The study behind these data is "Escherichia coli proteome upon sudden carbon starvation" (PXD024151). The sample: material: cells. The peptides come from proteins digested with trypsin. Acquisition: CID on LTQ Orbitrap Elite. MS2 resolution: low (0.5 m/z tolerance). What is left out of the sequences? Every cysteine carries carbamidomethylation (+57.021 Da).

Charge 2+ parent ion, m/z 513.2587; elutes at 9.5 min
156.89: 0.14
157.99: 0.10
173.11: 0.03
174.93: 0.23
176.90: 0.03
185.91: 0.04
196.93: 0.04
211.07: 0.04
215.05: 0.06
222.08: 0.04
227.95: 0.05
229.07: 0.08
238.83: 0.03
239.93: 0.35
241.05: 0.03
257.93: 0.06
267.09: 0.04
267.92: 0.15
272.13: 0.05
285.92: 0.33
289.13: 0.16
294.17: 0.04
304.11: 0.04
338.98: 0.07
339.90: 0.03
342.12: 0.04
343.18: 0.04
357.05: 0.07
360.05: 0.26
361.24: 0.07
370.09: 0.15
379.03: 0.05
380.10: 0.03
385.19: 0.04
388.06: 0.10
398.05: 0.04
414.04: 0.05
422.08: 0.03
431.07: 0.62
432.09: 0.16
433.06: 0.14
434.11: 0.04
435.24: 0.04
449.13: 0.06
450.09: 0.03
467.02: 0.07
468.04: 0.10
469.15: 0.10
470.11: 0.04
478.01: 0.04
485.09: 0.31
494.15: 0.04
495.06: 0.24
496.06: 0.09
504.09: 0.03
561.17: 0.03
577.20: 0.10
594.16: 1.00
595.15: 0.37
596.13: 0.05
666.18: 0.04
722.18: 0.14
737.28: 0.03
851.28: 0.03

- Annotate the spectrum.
  y3 +GGR (289.13) | y4 +A (360.05) | y5 +A (431.07) | y6 +Y (594.16) | y7 +K (722.18) | b3 +SSE (304.11) | b4 +K (432.09) | b6 +YA (666.18) | b7 +A (737.28) | y2-NH3 (215.05) | y4-H2O (342.12) | b2-H2O (156.89) | b3-H2O (285.92) | b2 or y1 (174.93) | b5-H2O or y6-NH3 (577.20) | y4+i (361.24)

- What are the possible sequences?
  #1 SSEKYAAGGR [99%]

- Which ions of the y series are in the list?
  y3, y4, y5, y6 and y7.

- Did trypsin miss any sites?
  Missed cleavages: 1; C-terminal to K4.

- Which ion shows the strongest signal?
  m/z: 594.16 | Ion: y6 | Description: the last 6 residues (YAAGGR), charge 1+

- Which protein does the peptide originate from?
  Uncharacterized protein YdiY (ydiY, P76206), residues 94 to 103.